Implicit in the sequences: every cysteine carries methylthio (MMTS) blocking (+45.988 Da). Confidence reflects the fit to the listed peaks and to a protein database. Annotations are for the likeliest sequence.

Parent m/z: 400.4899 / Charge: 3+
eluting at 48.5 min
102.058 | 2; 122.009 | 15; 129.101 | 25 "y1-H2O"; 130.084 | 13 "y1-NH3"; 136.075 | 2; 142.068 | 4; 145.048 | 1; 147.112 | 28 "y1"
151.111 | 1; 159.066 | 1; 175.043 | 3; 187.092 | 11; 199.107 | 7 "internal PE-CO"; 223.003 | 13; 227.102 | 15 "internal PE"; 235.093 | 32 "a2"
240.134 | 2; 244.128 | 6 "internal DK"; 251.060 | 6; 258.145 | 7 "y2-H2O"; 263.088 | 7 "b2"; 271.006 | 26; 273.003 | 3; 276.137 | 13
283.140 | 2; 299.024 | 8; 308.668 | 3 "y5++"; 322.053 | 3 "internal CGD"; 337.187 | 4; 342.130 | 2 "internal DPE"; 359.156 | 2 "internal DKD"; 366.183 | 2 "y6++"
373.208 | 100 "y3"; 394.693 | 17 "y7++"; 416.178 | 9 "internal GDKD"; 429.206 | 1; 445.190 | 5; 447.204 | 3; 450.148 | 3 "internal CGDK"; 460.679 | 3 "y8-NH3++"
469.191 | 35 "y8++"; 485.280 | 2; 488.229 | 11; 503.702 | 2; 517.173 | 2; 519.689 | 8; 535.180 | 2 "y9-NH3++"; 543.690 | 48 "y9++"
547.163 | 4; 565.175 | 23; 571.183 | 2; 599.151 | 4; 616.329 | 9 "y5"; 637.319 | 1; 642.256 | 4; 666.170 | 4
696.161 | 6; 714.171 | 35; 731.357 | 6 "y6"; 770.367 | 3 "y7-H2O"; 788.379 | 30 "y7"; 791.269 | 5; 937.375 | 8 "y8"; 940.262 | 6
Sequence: LCCGDKDPEK
Posterior probability: 0.99
Alternatives: none close
Modified residues: only the fixed ones
Precursor mass error: -1.0 ppm
Share of listed intensity explained: 63%
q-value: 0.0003
Precursor neutral mass: 1198.448 Da

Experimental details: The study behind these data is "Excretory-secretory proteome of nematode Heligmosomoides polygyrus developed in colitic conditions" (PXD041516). The sample was obtained from Heligmosomoides polygyrus bakeri. Conditions of this sample: material: excretory-secretory products; time: L4 stage (6 days post infection). The protein sample was treated with trypsin for digestion. Instrument of acquisition: LTQ Orbitrap Elite.